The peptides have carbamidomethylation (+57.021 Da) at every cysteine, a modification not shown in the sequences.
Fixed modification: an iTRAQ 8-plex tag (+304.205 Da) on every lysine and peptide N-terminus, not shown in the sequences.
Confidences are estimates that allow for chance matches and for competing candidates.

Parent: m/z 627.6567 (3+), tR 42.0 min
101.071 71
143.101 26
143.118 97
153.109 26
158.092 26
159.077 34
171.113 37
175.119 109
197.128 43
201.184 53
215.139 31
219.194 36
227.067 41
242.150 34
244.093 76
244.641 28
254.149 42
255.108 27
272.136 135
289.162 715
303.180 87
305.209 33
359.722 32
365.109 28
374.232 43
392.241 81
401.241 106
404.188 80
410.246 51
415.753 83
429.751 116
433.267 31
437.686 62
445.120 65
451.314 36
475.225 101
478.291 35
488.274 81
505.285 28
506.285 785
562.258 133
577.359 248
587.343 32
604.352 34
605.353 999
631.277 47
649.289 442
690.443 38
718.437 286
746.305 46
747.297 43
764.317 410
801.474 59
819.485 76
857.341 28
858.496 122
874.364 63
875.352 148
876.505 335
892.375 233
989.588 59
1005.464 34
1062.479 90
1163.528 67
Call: SNVLTGLQDSSADNR, probability 99%
Chemical formula: C69[13C]7H129N24[15N]O30
Theoretical neutral mass: 1879.9542 Da
Precursor error: -3.2 ppm
Intensity explained: 86%
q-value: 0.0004
Measured neutral mass: 1879.948 Da
Fragment annotation:
  101.071 immonium Q
  143.118 internal GL-CO
  158.092 y1-NH3
  159.077 internal TG
  171.113 internal GL
  175.119 y1
  197.128 internal LT-H2O
  215.139 internal LT
  242.150 internal LQ
  244.093 internal QD
  272.136 y2-NH3
  289.162 y2
  305.209 whole tag
  392.241 b1
  404.188 y3
  437.686 y8-H2O^2+
  475.225 y4
  478.291 a2
  488.274 b2-H2O
  506.285 b2
  562.258 y5
  577.359 a3
  587.343 b3-H2O
  605.353 b3
  631.277 y6-H2O
  649.289 y6
  690.443 a4
  718.437 b4
  746.305 y7-H2O
  747.297 y7-NH3
  764.317 y7
  801.474 b5-H2O
  819.485 b5
  858.496 b6-H2O
  874.364 y8-H2O
  875.352 y8-NH3
  876.505 b6
  892.375 y8
  989.588 b7
  1005.464 y9
  1062.479 y10
  1163.528 y11

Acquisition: Taxonomy: Rattus rattus. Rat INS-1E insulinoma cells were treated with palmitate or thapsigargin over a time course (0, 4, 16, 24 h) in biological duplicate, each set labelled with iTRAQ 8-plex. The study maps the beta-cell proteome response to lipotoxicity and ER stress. Sample details: material: INS-1E insulinoma cells; strain: INS-1E. Protein cleavage by trypsin. Setup: LTQ Orbitrap Velos, HCD.